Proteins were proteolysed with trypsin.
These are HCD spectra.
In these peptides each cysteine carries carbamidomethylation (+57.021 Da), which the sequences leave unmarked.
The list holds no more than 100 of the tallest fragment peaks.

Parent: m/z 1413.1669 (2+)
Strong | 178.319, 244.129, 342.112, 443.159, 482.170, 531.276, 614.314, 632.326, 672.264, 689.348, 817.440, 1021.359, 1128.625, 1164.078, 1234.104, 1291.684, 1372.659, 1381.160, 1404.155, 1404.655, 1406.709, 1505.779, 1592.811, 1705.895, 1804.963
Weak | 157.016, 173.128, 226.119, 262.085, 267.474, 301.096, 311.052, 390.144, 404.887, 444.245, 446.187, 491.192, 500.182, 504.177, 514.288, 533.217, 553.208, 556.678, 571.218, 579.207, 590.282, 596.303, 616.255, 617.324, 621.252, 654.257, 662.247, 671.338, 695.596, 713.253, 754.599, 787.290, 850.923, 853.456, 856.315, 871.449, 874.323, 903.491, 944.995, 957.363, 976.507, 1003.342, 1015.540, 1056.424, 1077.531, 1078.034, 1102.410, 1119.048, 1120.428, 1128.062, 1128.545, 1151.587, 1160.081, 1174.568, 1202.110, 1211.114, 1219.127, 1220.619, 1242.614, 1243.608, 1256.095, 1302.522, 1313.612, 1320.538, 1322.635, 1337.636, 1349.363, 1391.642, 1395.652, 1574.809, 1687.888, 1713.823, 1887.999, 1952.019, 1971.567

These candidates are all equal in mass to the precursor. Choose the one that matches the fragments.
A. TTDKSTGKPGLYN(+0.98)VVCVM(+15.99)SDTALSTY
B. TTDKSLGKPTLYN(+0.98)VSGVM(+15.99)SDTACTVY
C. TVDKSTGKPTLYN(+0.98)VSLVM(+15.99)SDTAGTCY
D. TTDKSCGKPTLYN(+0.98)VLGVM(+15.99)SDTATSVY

C: TVDKSTGKPTLYN(+0.98)VSLVM(+15.99)SDTAGTCY.

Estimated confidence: very high, 99%
Interpreted peaks: b8 817.44, b14 1505.78, b17 1804.96, p-NH3 2+ 1404.66, y2 342.11, b13 1406.71, p-CH4SO 2+ 1381.16, b12 1291.68, internal DK 244.13, y6 672.26, b16 1705.90, y9 1021.36, b15 1592.81, b5 531.28, b11 1128.63, b24-NH3 2+ 1234.10, p-H2O 2+ 1404.16, b7 689.35, y4-H2O 482.17, b6-H2O 614.31, b6 632.33, y3 443.16, y5 571.22, a2 173.13, internal AGTC 390.14, y12 1320.54, b25-H2O 2+ 1313.61, b20 2+ 13C 1078.03, internal PTLYN(+0.98) 590.28, y8-H2O 856.32, y10 1120.43, b21 2+ 1128.06, b10 1015.54, y4 500.18, b16 2+ 853.46, y8 874.32, y9-CH4SO 957.36, b15-H2O 1574.81, b16-H2O 1687.89, y10-CH4SO 1056.42, y5-H2O 553.21, y10-H2O 1102.41, b4 444.25, b20 2+ 1077.53, b25 2+ 1322.64, b18-CH4SO 1888.00, b21-H2O 2+ 1119.05, y7 787.29, y9-H2O 1003.34, b18 1952.02, b18 2+ 976.51, internal TC 262.09, b7-H2O 671.34, b24 2+ 1242.61, y6-H2O 654.26, y12-H2O 1302.52